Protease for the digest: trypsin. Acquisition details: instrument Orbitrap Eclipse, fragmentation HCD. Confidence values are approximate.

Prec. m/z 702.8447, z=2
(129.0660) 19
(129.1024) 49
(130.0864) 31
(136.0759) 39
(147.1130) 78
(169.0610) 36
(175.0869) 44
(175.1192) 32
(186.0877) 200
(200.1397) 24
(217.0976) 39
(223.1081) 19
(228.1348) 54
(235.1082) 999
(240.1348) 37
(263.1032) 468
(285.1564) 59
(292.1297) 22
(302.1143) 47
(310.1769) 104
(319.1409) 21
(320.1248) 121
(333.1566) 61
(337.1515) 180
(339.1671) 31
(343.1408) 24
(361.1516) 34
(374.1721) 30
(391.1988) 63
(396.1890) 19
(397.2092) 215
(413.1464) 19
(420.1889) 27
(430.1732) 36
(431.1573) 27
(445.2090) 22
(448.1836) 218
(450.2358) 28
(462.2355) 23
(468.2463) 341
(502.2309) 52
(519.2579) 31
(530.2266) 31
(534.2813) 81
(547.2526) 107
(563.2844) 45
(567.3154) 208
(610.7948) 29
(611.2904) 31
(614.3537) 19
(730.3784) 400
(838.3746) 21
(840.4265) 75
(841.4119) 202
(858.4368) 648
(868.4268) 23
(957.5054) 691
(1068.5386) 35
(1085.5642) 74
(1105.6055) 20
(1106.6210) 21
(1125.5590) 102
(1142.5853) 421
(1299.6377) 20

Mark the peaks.
* 235.11 = a2
* 957.51 = y8
* 858.44 = y7
* 263.10 = b2
* 1142.59 = y10
* 730.38 = y6
* 468.25 = y4
* 448.18 = b4
* 397.21 = y3
* 567.32 = y5
* 841.41 = y7-17
* 186.09 = GQ internal
* 320.12 = b3
* 547.25 = b5
* 310.18 = y2
* 1125.56 = y10-17
* 534.28 = y9-18^2
* 147.11 = y1
* 840.43 = y7-18
* 1085.56 = y9
* 391.20 = VQY internal
* 333.16 = FGQ internal
* 285.16 = GQV internal
* 228.13 = QV internal
* 129.10 = y1-18
* 302.11 = b3-18
* 563.28 = y10-17^2
* 136.08 = immonium Y
* 430.17 = b4-18
* 1068.54 = y9-17
* 519.26 = a5
* 530.23 = b5-17
* 130.09 = y1-17
* 450.24 = y4-18
* 420.19 = a4
* 431.16 = b4-17
* 200.14 = QV-28 internal
* 462.24 = QYVA internal
* 292.13 = a3
* 838.37 = b7

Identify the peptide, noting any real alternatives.
  DFGQVQYVASYK (confidence 99%)